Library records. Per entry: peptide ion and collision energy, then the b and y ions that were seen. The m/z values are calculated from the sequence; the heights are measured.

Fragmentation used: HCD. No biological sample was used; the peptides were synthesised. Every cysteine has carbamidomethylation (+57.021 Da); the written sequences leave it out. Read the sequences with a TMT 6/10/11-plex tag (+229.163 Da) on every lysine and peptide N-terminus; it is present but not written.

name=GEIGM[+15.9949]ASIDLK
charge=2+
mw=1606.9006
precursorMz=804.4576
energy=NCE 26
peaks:
    [287.19,3] (b1)
    [376.28,18] (y1)
    [416.23,20] (b2)
    [489.36,100] (y2)
    [529.32,19] (b3)
    [586.34,7] (b4)
    [604.39,15] (y3)
    [717.47,7] (y4)
    [733.38,6] (b5)
    [875.54,10] (y6)
    [891.44,5] (b7)
    [1004.53,7] (b8)
    [1022.58,4] (y7)
    [1079.60,14] (y8)
    [1119.56,61] (b9)
    [1192.68,8] (y9)
    [1232.64,10] (b10)
    [1321.72,2] (y10)

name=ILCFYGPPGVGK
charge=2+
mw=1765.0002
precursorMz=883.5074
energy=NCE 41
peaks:
    [343.25,100] (b1)
    [376.28,37] (y1)
    [392.25,6] (y6++)
    [433.30,59] (y2)
    [456.34,55] (b2)
    [532.37,13] (y3)
    [589.39,21] (y4)
    [616.37,75] (b3)
    [686.44,57] (y5)
    [763.44,45] (b4)
    [783.49,65] (y6)
    [840.51,46] (y7)
    [926.50,26] (b5)
    [983.52,32] (b6)
    [1003.58,12] (y8)
    [1080.57,2] (b7)
    [1150.65,6] (y9)
    [1234.65,3] (b9)
    [1310.68,5] (y10)
    [1333.72,1] (b10)
    [1423.76,3] (y11)

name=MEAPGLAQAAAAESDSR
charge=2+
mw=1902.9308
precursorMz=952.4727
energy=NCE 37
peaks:
    [175.12,13] (y1)
    [262.15,100] (y2)
    [361.21,32] (b1)
    [377.18,3] (y3)
    [464.21,15] (y4)
    [490.25,92] (b2)
    [561.29,52] (b3)
    [593.25,4] (y5)
    [658.34,4] (b4)
    [664.29,6] (y6)
    [672.33,2] (y14++)
    [715.36,17] (b5)
    [735.33,7] (y7)
    [806.36,8] (y8)
    [828.45,20] (b6)
    [877.40,10] (y9)
    [899.49,15] (b7)
    [1005.46,7] (y10)
    [1027.54,10] (b8)
    [1076.50,12] (y11)
    [1098.58,7] (b9)
    [1169.62,6] (b10)
    [1189.58,4] (y12)
    [1240.66,4] (b11)
    [1246.60,7] (y13)
    [1311.69,2] (b12)
    [1343.66,43] (y14)
    [1414.69,16] (y15)
    [1440.74,1] (b13)
    [1543.73,9] (y16)
    [1642.79,4] (b15)
    [1729.83,3] (b16)

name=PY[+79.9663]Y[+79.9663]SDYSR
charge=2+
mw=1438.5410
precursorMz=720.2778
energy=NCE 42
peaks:
    [175.12,96] (y1)
    [262.15,32] (y2)
    [425.21,100] (y3)
    [540.24,9] (y4)
    [570.25,27] (b2)
    [813.28,8] (b3)
    [870.30,7] (y6)
    [1015.34,38] (b5)

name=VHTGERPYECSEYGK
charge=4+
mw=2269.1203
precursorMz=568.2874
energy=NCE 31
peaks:
    [217.15,2] (y2++)
    [233.65,3] (b2++)
    [284.18,2] (b3++)
    [298.68,15] (y3++)
    [329.24,4] (b1)
    [376.28,15] (y1)
    [433.30,100] (y2)
    [433.56,5] (b9+++)
    [455.26,3] (b6++)
    [466.30,5] (b2)
    [486.90,10] (b10+++)
    [506.58,2] (y10+++)
    [515.92,2] (b11+++)
    [549.59,2] (y11+++)
    [558.93,4] (b12+++)
    [585.32,4] (b8++)
    [596.36,62] (y3)
    [649.84,26] (b9++)
    [725.40,10] (y4)
    [729.85,24] (b10++)
    [759.37,9] (y10++)
    [773.37,27] (b11++)
    [812.44,4] (y5)
    [823.89,17] (y11++)
    [837.89,77] (b12++)
    [852.40,2] (y12++)
    [902.92,1] (y13++)
    [919.42,1] (b13++)

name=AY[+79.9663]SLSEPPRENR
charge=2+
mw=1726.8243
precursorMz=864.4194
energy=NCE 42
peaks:
    [175.12,52] (y1)
    [289.16,60] (y2)
    [301.21,100] (b1)
    [384.71,12] (y6++)
    [418.20,25] (y3)
    [544.24,40] (b2)
    [549.29,9] (y9++)
    [592.80,3] (y10++)
    [631.27,38] (b3)
    [655.82,4] (b9++)
    [671.36,6] (y5)
    [720.34,5] (b10++)
    [744.35,38] (b4)
    [768.41,76] (y6)
    [777.36,14] (b11++)
    [831.39,19] (b5)
    [897.45,4] (y7)
    [960.43,59] (b6)
    [984.49,4] (y8)
    [1057.48,6] (b7)
    [1184.60,4] (y10)
    [1439.68,4] (b10)

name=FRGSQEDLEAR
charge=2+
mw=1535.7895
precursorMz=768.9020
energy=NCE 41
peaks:
    [175.12,100] (y1)
    [246.16,60] (y2)
    [375.20,3] (y3)
    [377.24,11] (b1)
    [403.23,3] (b5++)
    [467.75,6] (b6++)
    [488.28,57] (y4)
    [525.26,91] (b7++)
    [533.34,5] (b2)
    [581.81,12] (b8++)
    [603.31,12] (y5)
    [646.33,15] (b9++)
    [677.39,7] (b4)
    [732.35,4] (y6)
    [934.49,8] (b6)
    [947.44,4] (y8)
    [1004.46,13] (y9)
    [1049.52,46] (b7)
    [1291.65,13] (b9)